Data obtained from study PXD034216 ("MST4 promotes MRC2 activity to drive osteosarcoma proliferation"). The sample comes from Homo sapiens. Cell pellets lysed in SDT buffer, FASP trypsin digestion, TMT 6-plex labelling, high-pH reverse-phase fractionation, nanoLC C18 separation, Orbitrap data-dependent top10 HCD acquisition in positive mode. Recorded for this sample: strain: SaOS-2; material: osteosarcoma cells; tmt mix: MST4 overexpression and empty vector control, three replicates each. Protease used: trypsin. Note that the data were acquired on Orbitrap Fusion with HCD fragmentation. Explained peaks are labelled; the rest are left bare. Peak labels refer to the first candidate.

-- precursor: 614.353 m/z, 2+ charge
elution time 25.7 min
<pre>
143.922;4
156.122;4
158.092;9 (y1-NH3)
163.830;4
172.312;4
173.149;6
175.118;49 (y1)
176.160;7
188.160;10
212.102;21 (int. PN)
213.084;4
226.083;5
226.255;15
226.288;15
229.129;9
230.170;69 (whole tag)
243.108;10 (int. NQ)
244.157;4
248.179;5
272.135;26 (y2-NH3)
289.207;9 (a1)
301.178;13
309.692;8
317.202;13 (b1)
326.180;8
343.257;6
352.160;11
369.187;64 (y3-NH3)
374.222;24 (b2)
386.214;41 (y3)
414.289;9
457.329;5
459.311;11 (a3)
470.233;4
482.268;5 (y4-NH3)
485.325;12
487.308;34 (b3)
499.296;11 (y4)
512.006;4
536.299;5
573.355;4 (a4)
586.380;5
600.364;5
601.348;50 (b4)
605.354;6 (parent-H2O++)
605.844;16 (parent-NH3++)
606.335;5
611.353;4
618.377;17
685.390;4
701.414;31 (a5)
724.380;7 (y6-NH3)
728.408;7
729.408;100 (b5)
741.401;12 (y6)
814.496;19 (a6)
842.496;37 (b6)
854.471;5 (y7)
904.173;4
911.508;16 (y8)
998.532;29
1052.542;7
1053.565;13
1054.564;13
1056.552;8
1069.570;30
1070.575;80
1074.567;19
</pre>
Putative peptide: (+229.16)-SGLNQIPNR
Est. probability: 0.99
Cleavages seen: 7 of 8
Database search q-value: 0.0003
Source protein: Pre-mRNA-processing-splicing factor 8 (PRPF8, Q6P2Q9)
Protein positions: 1524-1532
Taxon: Homo sapiens
Observed mass: 1226.691 Da
Order taken from the database: P7-N8